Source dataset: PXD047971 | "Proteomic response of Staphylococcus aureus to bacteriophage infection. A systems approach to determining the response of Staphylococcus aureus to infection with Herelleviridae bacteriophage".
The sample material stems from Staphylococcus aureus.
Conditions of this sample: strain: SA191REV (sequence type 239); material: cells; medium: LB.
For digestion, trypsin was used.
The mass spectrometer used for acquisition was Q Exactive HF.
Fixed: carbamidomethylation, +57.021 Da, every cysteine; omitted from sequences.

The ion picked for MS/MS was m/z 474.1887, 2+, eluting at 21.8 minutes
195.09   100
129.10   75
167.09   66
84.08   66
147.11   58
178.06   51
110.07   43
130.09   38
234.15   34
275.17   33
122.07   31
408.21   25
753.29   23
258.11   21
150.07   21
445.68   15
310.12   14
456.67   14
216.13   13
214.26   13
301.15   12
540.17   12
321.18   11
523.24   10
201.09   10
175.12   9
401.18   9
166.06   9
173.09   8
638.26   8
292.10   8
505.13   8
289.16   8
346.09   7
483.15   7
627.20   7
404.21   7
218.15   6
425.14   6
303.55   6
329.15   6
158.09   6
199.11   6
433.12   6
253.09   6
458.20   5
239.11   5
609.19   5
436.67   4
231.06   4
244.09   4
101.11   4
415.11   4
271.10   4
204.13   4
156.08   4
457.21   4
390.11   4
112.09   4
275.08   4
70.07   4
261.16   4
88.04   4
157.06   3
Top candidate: GHDDDSSSK
Probability correct: 99%
Other contenders: -
Mods: none
Elemental formula: C35H54N12O19
Explained intensity: 66%
Bonds covered: 8 of 8
Explained peaks:
195.09   100 b2
129.10   75 y1-H2O
167.09   66 a2
84.08   66 Imm-K-NH3
147.11   58 y1
178.06   51 ?
110.07   43 Imm-H
130.09   38 y1-NH3
234.15   34 y2
275.17   33 ?
122.07   31 ?
408.21   25 y4
753.29   23 y7
258.11   21 ?
150.07   21 ?
445.68   15 y8^2
310.12   14 b3
456.67   14 ?
216.13   13 y2-H2O
214.26   13 ?
301.15   12 ?
540.17   12 b5
321.18   11 y3
523.24   10 y5
201.09   10 ?
175.12   9 ?
401.18   9 ?
166.06   9 ?
173.09   8 ?
638.26   8 y6
292.10   8 b3-H2O
505.13   8 ?
289.16   8 ?
346.09   7 int. DDD
483.15   7 int. HDDD
627.20   7 b6
404.21   7 ?
218.15   6 ?
425.14   6 b4
303.55   6 ?
329.15   6 ?
158.09   6 ?
199.11   6 ?
433.12   6 int. DDDS
253.09   6 int. HD
458.20   5 ?
239.11   5 ?
609.19   5 b6-H2O
436.67   4 y8-H2O^2
231.06   4 int. DD
244.09   4 ?
101.11   4 Imm-K
415.11   4 ?
271.10   4 ?
204.13   4 ?
156.08   4 ?
457.21   4 ?
390.11   4 ?
112.09   4 ?
275.08   4 ?
70.07   4 ?
261.16   4 ?
88.04   4 Imm-D
157.06   3 ?